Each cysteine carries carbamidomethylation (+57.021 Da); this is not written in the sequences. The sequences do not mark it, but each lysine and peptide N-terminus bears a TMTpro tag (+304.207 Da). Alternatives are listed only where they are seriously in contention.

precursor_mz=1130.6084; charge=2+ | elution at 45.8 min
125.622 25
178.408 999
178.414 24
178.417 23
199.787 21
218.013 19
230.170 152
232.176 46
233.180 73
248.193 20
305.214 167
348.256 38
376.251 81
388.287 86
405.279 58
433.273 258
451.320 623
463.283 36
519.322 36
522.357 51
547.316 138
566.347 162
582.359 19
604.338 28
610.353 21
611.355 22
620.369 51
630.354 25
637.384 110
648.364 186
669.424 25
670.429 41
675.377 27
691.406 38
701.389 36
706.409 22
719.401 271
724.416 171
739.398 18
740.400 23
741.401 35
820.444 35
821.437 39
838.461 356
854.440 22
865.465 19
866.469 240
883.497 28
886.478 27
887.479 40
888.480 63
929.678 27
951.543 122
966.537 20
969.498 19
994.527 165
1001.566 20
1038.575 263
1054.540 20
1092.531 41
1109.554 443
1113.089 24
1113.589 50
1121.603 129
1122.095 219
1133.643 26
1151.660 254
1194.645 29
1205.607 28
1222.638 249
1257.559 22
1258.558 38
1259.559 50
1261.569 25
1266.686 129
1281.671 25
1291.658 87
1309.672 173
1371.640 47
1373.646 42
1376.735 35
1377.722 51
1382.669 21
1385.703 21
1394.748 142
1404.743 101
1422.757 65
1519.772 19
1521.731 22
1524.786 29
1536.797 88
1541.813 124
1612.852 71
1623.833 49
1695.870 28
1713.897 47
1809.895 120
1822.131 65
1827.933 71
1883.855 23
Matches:
1. QNTAFQDLSINSADK - secure
PTMs: only the fixed ones | Chemical formula: C85[13C]14H160N22[15N]4O33 | Cleavages seen: 14 of 14 | Protein match: Outer kinetochore KNL1 complex subunit KNL1 (KNL1, Q8NG31) | Location: 394-408 | Taxon: Homo sapiens | Order taken from the database: none
Peak labels: {"451.320": "y(1)", "1109.554": "b(7)", "838.461": "y(5)", "719.401": "b(4)", "1038.575": "y(7)", "433.273": "b(1)", "1151.660": "y(8)", "1222.638": "b(8)", "866.469": "b(5)", "1122.095": "p-NH3++", "648.364": "b(3)", "1309.672": "b(9)", "724.416": "y(4)", "305.214": "whole tag", "994.527": "b(6)", "566.347": "y(2)", "1394.748": "y(10)", "547.316": "b(2)", "1266.686": "y(9)", "1121.603": "p-H2O++", "1541.813": "y(11)", "951.543": "y(6)", "1809.895": "b(14)", "637.384": "y(3)", "1404.743": "b(10)-H2O", "1536.797": "b(11)", "1291.658": "b(9)-H2O", "1612.852": "y(12)", "1827.933": "y(14)", "1422.757": "b(10)", "405.279": "a(1)", "1377.722": "y(10)-NH3", "620.369": "a(3)", "1623.833": "b(12)", "1713.897": "y(13)", "1092.531": "b(7)-NH3", "821.437": "y(5)-NH3", "691.406": "a(4)", "519.322": "a(2)", "701.389": "b(4)-H2O", "1376.735": "y(10)-H2O", "820.444": "y(5)-H2O", "1524.786": "y(11)-NH3", "1194.645": "a(8)", "1205.607": "b(8)-NH3", "1133.643": "y(8)-H2O", "630.354": "b(3)-H2O", "1281.671": "a(9)", "706.409": "y(4)-H2O", "966.537": "a(6)", "1519.772": "b(11)-NH3"}

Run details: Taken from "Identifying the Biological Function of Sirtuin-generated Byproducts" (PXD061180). The sample was taken from Homo sapiens. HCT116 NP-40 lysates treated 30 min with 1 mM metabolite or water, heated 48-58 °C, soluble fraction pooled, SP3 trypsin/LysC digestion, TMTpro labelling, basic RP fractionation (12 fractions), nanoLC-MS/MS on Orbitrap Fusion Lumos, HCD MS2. Sample details: strain: HCT116; material: cell lysate; extract: soluble fraction after 48-58 °C heat gradient; multiplexed treatments: water control, O-acetyl-ADP-ribose, ADP-ribose, nicotinamide, NAD, AMP (1 mM each). enzyme=trypsin. Mass spectrometer: Orbitrap Fusion Lumos. Fragmentation method: HCD.